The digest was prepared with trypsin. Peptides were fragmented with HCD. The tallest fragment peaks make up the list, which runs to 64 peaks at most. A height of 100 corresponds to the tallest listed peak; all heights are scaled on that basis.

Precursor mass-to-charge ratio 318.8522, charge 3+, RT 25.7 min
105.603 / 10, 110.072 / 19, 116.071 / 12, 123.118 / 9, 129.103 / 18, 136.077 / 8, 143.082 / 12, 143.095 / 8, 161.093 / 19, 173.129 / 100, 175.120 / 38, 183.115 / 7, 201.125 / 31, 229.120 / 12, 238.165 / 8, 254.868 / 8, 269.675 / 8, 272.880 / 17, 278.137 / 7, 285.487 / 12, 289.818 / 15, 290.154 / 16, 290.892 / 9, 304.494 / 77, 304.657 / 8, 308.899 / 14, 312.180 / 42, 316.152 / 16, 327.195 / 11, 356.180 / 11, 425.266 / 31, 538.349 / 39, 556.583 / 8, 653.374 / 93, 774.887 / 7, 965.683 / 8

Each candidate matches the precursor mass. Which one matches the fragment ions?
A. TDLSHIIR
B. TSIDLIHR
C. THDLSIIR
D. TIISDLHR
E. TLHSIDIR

Option B.

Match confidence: confident
What each peak is:
m/z 110.072: Imm-H
m/z 161.093: a2
m/z 175.120: y1
m/z 269.675: y4++
m/z 312.180: y2
m/z 316.152: SID internal
m/z 327.195: y5++
m/z 425.266: y3
m/z 538.349: y4
m/z 653.374: y5